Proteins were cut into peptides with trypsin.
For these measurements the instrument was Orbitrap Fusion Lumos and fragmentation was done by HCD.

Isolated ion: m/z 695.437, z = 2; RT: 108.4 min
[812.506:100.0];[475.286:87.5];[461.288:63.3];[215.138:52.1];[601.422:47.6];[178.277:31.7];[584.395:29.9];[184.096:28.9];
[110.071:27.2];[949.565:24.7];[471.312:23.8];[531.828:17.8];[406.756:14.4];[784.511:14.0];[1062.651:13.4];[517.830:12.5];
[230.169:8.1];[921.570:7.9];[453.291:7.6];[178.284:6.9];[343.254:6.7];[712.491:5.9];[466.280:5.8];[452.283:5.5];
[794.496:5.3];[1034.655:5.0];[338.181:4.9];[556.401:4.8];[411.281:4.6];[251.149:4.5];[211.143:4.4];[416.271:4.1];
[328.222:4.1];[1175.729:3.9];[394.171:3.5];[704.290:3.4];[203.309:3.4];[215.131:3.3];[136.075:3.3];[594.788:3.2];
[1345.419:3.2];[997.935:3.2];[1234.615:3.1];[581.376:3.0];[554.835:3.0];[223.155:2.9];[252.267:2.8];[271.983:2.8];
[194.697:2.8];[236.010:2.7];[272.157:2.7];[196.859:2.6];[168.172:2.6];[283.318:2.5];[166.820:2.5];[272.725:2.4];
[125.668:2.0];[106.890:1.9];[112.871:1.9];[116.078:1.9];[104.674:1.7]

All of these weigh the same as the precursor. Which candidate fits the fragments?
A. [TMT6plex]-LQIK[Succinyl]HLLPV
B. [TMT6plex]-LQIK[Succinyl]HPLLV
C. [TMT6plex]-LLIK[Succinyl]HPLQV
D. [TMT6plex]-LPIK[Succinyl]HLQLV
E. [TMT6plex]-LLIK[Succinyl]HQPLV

Result: A, [TMT6plex]-LQIK[Succinyl]HLLPV.

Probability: 90%
What each peak is:
m/z 812.506: b4
m/z 475.286: b5²⁺
m/z 461.288: int HLLP
m/z 215.138: y2
m/z 584.395: b3
m/z 110.071: immonium H
m/z 949.565: b5
m/z 471.312: b2
m/z 531.828: b6²⁺
m/z 406.756: b4²⁺
m/z 784.511: a4
m/z 1062.651: b6
m/z 230.169: whole tag
m/z 921.570: a5
m/z 343.254: b1
m/z 466.280: b5-H2O²⁺
m/z 794.496: b4-H2O
m/z 1034.655: a6
m/z 556.401: a3
m/z 251.149: int HL
m/z 211.143: int LP
m/z 328.222: y3
m/z 1175.729: b7
m/z 223.155: int HL-CO